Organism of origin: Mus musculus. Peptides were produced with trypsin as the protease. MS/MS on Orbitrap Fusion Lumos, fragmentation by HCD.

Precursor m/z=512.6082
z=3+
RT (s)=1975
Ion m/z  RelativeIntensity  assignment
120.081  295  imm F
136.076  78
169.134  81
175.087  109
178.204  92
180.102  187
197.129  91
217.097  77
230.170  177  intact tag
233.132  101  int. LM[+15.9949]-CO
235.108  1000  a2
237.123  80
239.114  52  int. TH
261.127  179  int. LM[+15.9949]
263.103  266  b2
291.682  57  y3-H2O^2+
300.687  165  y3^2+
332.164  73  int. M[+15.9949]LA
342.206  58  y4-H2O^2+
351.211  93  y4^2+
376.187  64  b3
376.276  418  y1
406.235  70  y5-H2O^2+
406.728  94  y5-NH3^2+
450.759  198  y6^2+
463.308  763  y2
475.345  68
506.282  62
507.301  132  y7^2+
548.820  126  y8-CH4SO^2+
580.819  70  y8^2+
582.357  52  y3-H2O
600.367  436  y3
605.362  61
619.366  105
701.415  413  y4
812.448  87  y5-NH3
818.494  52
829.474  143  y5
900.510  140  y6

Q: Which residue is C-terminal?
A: Lysine (K).

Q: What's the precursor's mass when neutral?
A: Evaluating 3 × (m/z − 1.00728) gives 1534.803 Da.

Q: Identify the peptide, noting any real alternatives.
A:
#1 DFLM[+15.9949]LAQTHSK[+229.1629] 99%

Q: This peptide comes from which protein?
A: Oxysterol-binding protein 1 (Osbp, Q3B7Z2), residues 276 to 286.

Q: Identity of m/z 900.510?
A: Peak m/z 900.510 -> y6: the last 6 residues (AQTHSK), charge 1+.

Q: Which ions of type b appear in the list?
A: b2 and b3.